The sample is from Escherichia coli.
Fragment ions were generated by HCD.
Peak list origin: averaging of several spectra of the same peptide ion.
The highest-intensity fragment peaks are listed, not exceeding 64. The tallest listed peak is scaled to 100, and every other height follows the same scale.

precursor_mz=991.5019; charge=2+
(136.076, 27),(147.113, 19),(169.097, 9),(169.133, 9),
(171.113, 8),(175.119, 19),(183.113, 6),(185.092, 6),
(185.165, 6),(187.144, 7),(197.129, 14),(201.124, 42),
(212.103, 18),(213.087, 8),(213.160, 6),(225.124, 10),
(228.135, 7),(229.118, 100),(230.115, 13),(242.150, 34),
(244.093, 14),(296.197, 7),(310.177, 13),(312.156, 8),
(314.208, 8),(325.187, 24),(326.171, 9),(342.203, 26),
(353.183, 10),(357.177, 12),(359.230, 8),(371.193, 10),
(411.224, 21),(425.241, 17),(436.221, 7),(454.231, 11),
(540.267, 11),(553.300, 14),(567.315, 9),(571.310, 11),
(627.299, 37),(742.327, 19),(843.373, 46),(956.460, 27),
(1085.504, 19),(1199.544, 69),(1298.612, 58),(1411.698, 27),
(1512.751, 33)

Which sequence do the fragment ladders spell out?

Precursor: m/z 991.5019; charge: 2+; neutral mass: 1980.989 Da.

Reading from the C-terminal end, the y series starts at water plus a proton (19.018):
y1 147.113: +128.095 = K
y2 310.177: +163.064 = Y
y3 411.224: +101.047 = T
y4 540.267: +129.043 = E
y5 627.299: +87.032 = S
y6 742.327: +115.028 = D
y7 843.373: +101.046 = T
y8 956.460: +113.087 = L/I
y9 1085.504: +129.044 = E
y10 1199.544: +114.040 = N
y11 1298.612: +99.068 = V
y12 1411.698: +113.086 = L/I
y13 1512.751: +101.053 = T
Mass difference, last y ion to MH+: 469.25 = a stretch that the mass alone does not identify

In the b series, reading runs from the N-terminus and begins at a proton (1.007):
b2 229.118: +228.111 = a gap (could be D + L/I, or E + V, or M + P, in either order)
b3 342.203: +113.085 = L/I
b5 571.310: +229.107 = a gap (could be Q + T, in either order)

Across the two ladders, b 342.203 to the complement of y 1512.751: 128.05 = Q

Putting the steps together: <gap 228.111>LQTLVNELTDSETYK. This is not a full sequence. I and L are not distinguished.

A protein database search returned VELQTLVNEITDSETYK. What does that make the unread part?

228.111 = VE (calculated 228.111)
Peptide mass: 1980.989 Da (calculated).

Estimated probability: 99%
Assigned peaks: 147.113 y1 +K; 310.177 y2 +Y; 411.224 y3 +T; 540.267 y4 +E; 627.299 y5 +S; 742.327 y6 +D; 843.373 y7 +T; 956.460 y8 +I; 1085.504 y9 +E; 1199.544 y10 +N; 1298.612 y11 +V; 1411.698 y12 +L; 1512.751 y13 +T; 229.118 b2 +VE; 342.203 b3 +L; 571.310 b5 +QT; 553.300 b5-H2O; 201.124 a2; 314.208 a3; 185.165 int. LV-CO; 212.103 int. QT-H2O; 213.160 int. LV; 230.115 int. QT; 242.150 int. LQ; 244.093 int. NE; 353.183 int. ELQ-H2O; 357.177 int. NEI; 371.193 int. ELQ; 136.076 imm(Y)